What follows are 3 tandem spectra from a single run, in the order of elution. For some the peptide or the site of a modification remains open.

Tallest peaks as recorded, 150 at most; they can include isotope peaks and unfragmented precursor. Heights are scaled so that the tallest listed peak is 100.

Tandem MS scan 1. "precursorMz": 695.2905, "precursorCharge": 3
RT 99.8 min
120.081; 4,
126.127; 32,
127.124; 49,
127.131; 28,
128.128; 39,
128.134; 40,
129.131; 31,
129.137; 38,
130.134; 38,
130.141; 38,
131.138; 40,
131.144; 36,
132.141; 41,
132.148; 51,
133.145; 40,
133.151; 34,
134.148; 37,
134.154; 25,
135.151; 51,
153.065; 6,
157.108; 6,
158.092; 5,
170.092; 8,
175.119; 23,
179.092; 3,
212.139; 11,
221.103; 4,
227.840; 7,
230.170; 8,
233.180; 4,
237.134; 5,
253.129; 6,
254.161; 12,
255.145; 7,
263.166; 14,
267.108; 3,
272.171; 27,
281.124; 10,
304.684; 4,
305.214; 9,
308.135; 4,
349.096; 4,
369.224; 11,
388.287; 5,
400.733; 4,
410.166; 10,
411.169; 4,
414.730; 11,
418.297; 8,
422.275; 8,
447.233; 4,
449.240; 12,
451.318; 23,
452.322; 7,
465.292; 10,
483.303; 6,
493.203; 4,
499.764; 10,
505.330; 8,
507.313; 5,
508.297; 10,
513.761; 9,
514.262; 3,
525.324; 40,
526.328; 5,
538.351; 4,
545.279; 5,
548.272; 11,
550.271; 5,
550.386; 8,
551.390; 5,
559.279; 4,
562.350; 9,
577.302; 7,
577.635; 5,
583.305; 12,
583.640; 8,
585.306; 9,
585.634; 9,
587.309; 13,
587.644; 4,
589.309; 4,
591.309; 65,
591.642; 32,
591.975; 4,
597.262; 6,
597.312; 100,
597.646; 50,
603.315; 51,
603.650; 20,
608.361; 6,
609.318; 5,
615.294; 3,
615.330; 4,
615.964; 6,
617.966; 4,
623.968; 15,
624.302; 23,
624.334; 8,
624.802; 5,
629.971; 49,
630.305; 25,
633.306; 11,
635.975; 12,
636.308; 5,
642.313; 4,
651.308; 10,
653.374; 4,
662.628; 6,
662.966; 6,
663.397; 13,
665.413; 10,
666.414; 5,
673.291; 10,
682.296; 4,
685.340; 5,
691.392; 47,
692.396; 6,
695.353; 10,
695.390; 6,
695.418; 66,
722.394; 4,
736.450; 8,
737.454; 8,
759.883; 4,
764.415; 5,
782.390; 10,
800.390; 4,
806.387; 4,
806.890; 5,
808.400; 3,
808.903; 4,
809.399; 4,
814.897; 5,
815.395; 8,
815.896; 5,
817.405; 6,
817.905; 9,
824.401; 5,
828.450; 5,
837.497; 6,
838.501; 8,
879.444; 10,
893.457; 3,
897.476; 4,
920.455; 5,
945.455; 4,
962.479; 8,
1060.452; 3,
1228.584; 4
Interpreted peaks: 175.119 (y1) | 272.171 (y2) | 525.324 (y4) | 263.166 (y4++) | 418.297 (b1) | 505.330 (b2) | 562.350 (b3) | 691.392 (b4) | 828.450 (b5) | 414.730 (b5++) | 157.108 (y1-H2O) | 158.092 (y1-NH3) | 254.161 (y2-H2O) | 255.145 (y2-NH3) | 507.313 (y4-H2O) | 508.297 (y4-NH3) | 608.361 (y5-H3PO4) | 304.684 (y5-H3PO4++) | 897.476 (b6-H3PO4) | 449.240 (b6-H3PO4++) | 513.761 (b7-H3PO4++) | 597.262 (b8-H3PO4++) | 663.397 (a4) | 662.628 (p-H3PO4+++) | 305.214 (cleaved tag) | 126.127 (reporter ion) | 127.124 (reporter ion) | 127.131 (reporter ion) | 128.128 (reporter ion) | 128.134 (reporter ion) | 129.131 (reporter ion) | 129.137 (reporter ion) | 130.134 (reporter ion) | 130.141 (reporter ion) | 131.138 (reporter ion) | 131.144 (reporter ion) | 132.141 (reporter ion) | 132.148 (reporter ion) | 133.145 (reporter ion) | 133.151 (reporter ion) | 134.148 (reporter ion) | 134.154 (reporter ion) | 135.151 (reporter ion) | 514.262 (b7-H3PO4++ 13C) | 526.328 (y4 13C) | 662.966 (p-H3PO4+++ 13C) | 692.396 (b4 13C)
Leading candidate: (tmtpro)-LSGEHS(ph)ES(ph)ST(ph)PRPR [0.50]; alternatively (tmtpro)-LSGEHS(ph)ESS(ph)T(ph)PRPR [0.45]
The fragments leave the site open.

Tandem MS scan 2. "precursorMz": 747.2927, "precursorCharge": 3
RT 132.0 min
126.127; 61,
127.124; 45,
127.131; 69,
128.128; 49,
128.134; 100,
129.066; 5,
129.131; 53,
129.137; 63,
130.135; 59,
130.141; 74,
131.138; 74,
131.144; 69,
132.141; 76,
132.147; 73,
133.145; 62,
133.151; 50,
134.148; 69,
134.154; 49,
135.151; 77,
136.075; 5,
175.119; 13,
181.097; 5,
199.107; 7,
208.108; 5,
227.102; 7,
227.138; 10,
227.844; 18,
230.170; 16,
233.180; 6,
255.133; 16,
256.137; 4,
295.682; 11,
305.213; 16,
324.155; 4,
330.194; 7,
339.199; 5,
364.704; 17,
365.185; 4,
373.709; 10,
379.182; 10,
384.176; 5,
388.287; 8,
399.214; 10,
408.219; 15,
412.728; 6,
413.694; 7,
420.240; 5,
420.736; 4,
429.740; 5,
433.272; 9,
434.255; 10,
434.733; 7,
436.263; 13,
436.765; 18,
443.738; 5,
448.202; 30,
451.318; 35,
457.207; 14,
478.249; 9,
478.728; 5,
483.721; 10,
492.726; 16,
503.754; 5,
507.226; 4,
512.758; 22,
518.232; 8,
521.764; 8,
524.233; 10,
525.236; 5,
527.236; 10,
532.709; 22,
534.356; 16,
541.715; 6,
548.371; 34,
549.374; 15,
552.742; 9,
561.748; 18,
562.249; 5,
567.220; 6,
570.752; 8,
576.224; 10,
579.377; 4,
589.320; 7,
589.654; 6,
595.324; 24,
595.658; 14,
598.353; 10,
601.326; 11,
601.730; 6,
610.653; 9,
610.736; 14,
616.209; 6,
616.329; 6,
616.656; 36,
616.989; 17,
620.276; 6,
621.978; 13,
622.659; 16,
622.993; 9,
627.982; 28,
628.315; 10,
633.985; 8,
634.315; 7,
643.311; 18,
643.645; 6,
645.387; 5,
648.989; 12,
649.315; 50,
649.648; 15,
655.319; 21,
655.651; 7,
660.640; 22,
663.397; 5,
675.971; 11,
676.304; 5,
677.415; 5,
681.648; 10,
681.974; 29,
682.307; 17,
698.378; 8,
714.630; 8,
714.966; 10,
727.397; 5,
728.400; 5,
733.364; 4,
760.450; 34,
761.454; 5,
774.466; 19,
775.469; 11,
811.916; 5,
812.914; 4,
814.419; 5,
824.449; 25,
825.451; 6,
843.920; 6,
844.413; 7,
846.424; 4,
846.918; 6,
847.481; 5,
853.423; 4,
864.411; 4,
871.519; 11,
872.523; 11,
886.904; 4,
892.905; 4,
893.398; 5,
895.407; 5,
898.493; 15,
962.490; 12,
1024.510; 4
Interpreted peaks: 451.318 (y1) | 598.353 (y2) | 727.397 (y3) | 824.449 (y4) | 412.728 (y4++) | 434.255 (b1) | 295.682 (b2++) | 379.182 (b3++) | 541.715 (b6++) | 534.356 (y2-CH4SO) | 663.397 (y3-CH4SO) | 760.450 (y4-CH4SO) | 330.194 (b3-H3PO4++) | 373.709 (b4-H3PO4++) | 413.694 (b4-H2O++) | 457.207 (b5-H3PO4++) | 492.726 (b6-H3PO4++) | 532.709 (b6-H2O++) | 576.224 (b7-H3PO4++) | 616.209 (b7-H2O++) | 714.630 (p-H3PO4+++) | 305.213 (cleaved tag) | 126.127 (reporter ion) | 127.124 (reporter ion) | 127.131 (reporter ion) | 128.128 (reporter ion) | 128.134 (reporter ion) | 129.131 (reporter ion) | 129.137 (reporter ion) | 130.135 (reporter ion) | 130.141 (reporter ion) | 131.138 (reporter ion) | 131.144 (reporter ion) | 132.141 (reporter ion) | 132.147 (reporter ion) | 133.145 (reporter ion) | 133.151 (reporter ion) | 134.148 (reporter ion) | 134.154 (reporter ion) | 135.151 (reporter ion) | 714.966 (p-H3PO4+++ 13C) | 761.454 (y4-CH4SO 13C) | 825.451 (y4 13C)
Leading candidate: (tmtpro)-ERS(ph)SS(ph)AS(ph)S(ph)PEM(ox)K(tmtpro) [0.45]; alternatively (tmtpro)-ERS(ph)S(ph)SAS(ph)S(ph)PEM(ox)K(tmtpro) [0.40]; alternatively (tmtpro)-ERSS(ph)S(ph)AS(ph)S(ph)PEM(ox)K(tmtpro) [0.10]
The fragments leave the site open.

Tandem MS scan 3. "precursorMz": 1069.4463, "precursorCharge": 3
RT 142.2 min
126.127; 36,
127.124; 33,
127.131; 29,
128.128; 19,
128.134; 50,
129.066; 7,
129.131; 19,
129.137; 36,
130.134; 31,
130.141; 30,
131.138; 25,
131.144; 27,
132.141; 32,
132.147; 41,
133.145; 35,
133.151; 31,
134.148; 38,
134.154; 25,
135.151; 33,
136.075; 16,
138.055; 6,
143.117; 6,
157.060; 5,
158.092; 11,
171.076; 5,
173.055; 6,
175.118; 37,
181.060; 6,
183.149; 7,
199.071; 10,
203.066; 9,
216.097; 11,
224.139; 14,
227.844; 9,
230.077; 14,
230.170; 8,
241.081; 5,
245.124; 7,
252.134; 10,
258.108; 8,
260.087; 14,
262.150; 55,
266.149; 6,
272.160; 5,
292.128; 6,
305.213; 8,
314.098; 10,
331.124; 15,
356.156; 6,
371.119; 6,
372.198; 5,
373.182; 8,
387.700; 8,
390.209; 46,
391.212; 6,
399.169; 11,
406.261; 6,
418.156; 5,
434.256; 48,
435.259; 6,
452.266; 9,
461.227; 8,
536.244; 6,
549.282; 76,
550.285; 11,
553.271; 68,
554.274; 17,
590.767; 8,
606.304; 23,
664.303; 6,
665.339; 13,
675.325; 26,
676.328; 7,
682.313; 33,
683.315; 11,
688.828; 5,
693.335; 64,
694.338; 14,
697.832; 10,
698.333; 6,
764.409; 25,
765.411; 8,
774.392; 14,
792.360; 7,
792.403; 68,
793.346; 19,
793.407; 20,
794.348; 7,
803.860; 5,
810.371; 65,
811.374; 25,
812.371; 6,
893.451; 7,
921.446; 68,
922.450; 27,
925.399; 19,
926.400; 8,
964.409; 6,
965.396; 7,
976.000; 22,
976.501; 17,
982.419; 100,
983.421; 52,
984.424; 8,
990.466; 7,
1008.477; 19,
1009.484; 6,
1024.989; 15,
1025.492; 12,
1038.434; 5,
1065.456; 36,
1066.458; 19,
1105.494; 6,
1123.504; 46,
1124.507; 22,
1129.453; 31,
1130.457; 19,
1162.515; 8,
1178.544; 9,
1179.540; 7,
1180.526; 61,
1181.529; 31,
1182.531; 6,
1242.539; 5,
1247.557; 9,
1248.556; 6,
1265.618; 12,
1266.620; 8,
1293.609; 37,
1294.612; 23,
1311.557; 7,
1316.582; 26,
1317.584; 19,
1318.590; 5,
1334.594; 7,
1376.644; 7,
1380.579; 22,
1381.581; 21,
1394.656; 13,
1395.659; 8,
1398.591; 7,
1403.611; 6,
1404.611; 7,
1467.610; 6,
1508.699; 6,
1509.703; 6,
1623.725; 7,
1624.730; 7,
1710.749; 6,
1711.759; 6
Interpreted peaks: 175.118 (y1) | 262.150 (y2) | 390.209 (y3) | 553.271 (y4) | 682.313 (y5) | 810.371 (y6) | 925.399 (y7) | 982.419 (y8) | 1129.453 (y9) | 1242.539 (y10) | 434.256 (b1) | 549.282 (b2) | 606.304 (b3) | 693.335 (b4) | 792.403 (b5) | 921.446 (b6) | 1008.477 (b7) | 1123.504 (b8) | 1180.526 (b9) | 1293.609 (b10) | 1394.656 (b11) | 1508.699 (b12) | 1623.725 (b13) | 1710.749 (b14) | 158.092 (y1-NH3) | 245.124 (y2-NH3) | 372.198 (y3-H2O) | 373.182 (y3-NH3) | 536.244 (y4-NH3) | 664.303 (y5-H2O) | 792.360 (y6-H2O) | 793.346 (y6-NH3) | 964.409 (y8-H2O) | 965.396 (y8-NH3) | 1065.456 (y9-CH4SO) | 1178.544 (y10-CH4SO) | 1311.557 (y11-H3PO4) | 1398.591 (y12-H3PO4) | 675.325 (b4-H2O) | 774.392 (b5-H2O) | 990.466 (b7-H2O) | 1105.494 (b8-H2O) | 1162.515 (b9-H2O) | 1376.644 (b11-H2O) | 406.261 (a1) | 665.339 (a4) | 764.409 (a5) | 893.451 (a6) | 1265.618 (a10) | 173.055 (int. N(deam)G) | 203.066 (int. SD) | 216.097 (int. TN) | 230.077 (int. ND) | 258.108 (int. QE) | 260.087 (int. N(deam)GS) | 272.160 (int. GLT) | 292.128 (int. YQ) | 331.124 (int. TND) | 418.156 (int. TNDS) | 136.075 (immonium Y) | 305.213 (cleaved tag) | 126.127 (reporter ion) | 127.124 (reporter ion) | 127.131 (reporter ion) | 128.128 (reporter ion) | 128.134 (reporter ion) | 129.131 (reporter ion) | 129.137 (reporter ion) | 130.134 (reporter ion) | 130.141 (reporter ion) | 131.138 (reporter ion) | 131.144 (reporter ion) | 132.141 (reporter ion) | 132.147 (reporter ion) | 133.145 (reporter ion) | 133.151 (reporter ion) | 134.148 (reporter ion) | 134.154 (reporter ion) | 135.151 (reporter ion) | 391.212 (y3 13C) | 435.259 (b1 13C) | 550.285 (b2 13C) | 554.274 (y4 13C) | 676.328 (b4-H2O 13C) | 683.315 (y5 13C) | 694.338 (b4 13C) | 765.411 (a5 13C) | 793.407 (b5 13C) | 794.348 (y6-NH3 13C) | 811.374 (y6 13C) | 812.371 (y6 13C2) | 922.450 (b6 13C) | 926.400 (y7 13C) | 983.421 (y8 13C) | 984.424 (y8 13C2) | 1009.484 (b7 13C) | 1066.458 (y9-CH4SO 13C) | 1124.507 (b8 13C) | 1130.457 (y9 13C) | 1179.540 (y10-CH4SO 13C) | 1181.529 (b9 13C) | 1182.531 (b9 13C2) | 1266.620 (a10 13C) | 1294.612 (b10 13C) | 1395.659 (b11 13C) | 1509.703 (b12 13C) | 1624.730 (b13 13C) | 1711.759 (b14 13C)
Leading candidate: (tmtpro)-EN(deam)GSVESDGLTNDSSS(ph)LM(ox)GDQEYQSR [0.90]

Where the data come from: The sample was obtained from Homo sapiens. Experimental condition: method: TMTpro 18-plex, Orbitrap HCD MS2. The digestion used trypsin. Fragmentation | HCD.